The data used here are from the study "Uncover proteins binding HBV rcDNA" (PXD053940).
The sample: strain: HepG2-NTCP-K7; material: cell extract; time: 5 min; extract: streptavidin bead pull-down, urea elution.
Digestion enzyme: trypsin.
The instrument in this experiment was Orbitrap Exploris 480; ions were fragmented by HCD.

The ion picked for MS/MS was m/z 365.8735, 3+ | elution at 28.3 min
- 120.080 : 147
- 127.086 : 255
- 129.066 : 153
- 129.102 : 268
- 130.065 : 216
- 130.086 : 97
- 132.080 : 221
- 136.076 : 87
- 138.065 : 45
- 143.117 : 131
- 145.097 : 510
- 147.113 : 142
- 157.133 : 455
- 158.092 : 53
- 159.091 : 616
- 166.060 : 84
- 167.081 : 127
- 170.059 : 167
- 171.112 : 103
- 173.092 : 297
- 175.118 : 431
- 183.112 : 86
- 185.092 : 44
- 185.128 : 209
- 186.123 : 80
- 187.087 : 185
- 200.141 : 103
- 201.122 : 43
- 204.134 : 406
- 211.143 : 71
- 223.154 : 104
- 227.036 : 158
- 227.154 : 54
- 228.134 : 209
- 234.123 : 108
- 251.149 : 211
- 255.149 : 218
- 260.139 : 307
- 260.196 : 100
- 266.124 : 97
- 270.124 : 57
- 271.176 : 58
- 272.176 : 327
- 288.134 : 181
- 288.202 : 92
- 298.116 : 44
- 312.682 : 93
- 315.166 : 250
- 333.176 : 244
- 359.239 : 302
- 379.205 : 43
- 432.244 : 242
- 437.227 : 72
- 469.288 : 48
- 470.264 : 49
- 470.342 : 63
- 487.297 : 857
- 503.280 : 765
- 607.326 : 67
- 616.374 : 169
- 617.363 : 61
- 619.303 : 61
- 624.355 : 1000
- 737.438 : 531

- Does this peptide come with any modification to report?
  Negative.

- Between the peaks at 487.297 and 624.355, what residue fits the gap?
  Measured gap 137.058 versus residue mass 137.059: a match to histidine (H).

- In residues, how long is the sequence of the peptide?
  9 residues.

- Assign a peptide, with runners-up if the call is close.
  ATWLHQALR 99%

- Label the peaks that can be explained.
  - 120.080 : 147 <unassigned>
- 127.086 : 255 <unassigned>
- 129.066 : 153 <unassigned>
- 129.102 : 268 <unassigned>
- 130.065 : 216 <unassigned>
- 130.086 : 97 <unassigned>
- 132.080 : 221 <unassigned>
- 136.076 : 87 <unassigned>
- 138.065 : 45 <unassigned>
- 143.117 : 131 <unassigned>
- 145.097 : 510 <a2>
- 147.113 : 142 <unassigned>
- 157.133 : 455 <unassigned>
- 158.092 : 53 <y1-NH3>
- 159.091 : 616 <imm W>
- 166.060 : 84 <unassigned>
- 167.081 : 127 <unassigned>
- 170.059 : 167 <unassigned>
- 171.112 : 103 <unassigned>
- 173.092 : 297 <b2>
- 175.118 : 431 <y1>
- 183.112 : 86 <unassigned>
- 185.092 : 44 <unassigned>
- 185.128 : 209 <unassigned>
- 186.123 : 80 <unassigned>
- 187.087 : 185 <unassigned>
- 200.141 : 103 <unassigned>
- 201.122 : 43 <unassigned>
- 204.134 : 406 <unassigned>
- 211.143 : 71 <unassigned>
- 223.154 : 104 <unassigned>
- 227.036 : 158 <unassigned>
- 227.154 : 54 <unassigned>
- 228.134 : 209 <unassigned>
- 234.123 : 108 <unassigned>
- 251.149 : 211 <unassigned>
- 255.149 : 218 <unassigned>
- 260.139 : 307 <unassigned>
- 260.196 : 100 <unassigned>
- 266.124 : 97 <unassigned>
- 270.124 : 57 <unassigned>
- 271.176 : 58 <y2-NH3>
- 272.176 : 327 <unassigned>
- 288.134 : 181 <unassigned>
- 288.202 : 92 <y2>
- 298.116 : 44 <unassigned>
- 312.682 : 93 <y5^2>
- 315.166 : 250 <unassigned>
- 333.176 : 244 <unassigned>
- 359.239 : 302 <y3>
- 379.205 : 43 <int. LHQ>
- 432.244 : 242 <unassigned>
- 437.227 : 72 <int. WLH>
- 469.288 : 48 <y4-H2O>
- 470.264 : 49 <unassigned>
- 470.342 : 63 <unassigned>
- 487.297 : 857 <y4>
- 503.280 : 765 <unassigned>
- 607.326 : 67 <y5-NH3>
- 616.374 : 169 <unassigned>
- 617.363 : 61 <unassigned>
- 619.303 : 61 <unassigned>
- 624.355 : 1000 <y5>
- 737.438 : 531 <y6>

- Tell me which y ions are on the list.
  y1, y2, y3, y4, y5 and y6.

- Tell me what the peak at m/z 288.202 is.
  Identity of m/z 288.202: y2 - the last 2 residues (LR), charge 1+.

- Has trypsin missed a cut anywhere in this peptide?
  Count: 0.